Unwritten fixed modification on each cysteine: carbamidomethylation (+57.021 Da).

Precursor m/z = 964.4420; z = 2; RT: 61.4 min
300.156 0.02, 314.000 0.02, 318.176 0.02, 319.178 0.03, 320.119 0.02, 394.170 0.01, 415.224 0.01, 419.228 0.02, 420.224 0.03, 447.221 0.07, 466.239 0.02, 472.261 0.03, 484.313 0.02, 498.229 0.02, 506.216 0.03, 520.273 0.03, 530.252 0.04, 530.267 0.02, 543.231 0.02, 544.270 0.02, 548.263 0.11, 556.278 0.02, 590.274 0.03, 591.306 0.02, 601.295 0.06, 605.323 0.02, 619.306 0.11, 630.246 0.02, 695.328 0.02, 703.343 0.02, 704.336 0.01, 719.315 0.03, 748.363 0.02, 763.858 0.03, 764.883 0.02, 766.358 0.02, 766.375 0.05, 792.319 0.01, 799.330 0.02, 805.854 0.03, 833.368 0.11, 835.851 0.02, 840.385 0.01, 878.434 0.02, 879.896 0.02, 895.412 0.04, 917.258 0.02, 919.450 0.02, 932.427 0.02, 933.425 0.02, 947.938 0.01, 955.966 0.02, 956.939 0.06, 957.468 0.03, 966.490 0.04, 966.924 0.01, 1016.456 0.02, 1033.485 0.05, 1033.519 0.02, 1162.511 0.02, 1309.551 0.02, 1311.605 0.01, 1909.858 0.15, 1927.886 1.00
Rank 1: LGFETAFETVNEEANEK
Confidence: near certain, 99%
Competing matches: none found
Monoisotopic mass: 1926.8847 Da
Mass error: -7.9 ppm
Intensity explained: 65%
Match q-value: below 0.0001
Order not fixed by the main ion series: L1-F3, E13-K17
Fragment assignments: precursor 1927.886, b5 548.263, y7 833.368, b6 619.306, b4 447.221, b6-H2O 601.295, b7 766.375, y9 1033.485, b8 895.412, y6 719.315, y5 590.274, y14++ 805.854, a5 520.273, b7-H2O 748.363, y10 1162.511, a6 591.306, b3 318.176, a4 419.228, b5-H2O 530.267, y8 13C 933.425, y9-NH3 1016.456, y8 932.427

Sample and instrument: The enzyme used for digestion was trypsin.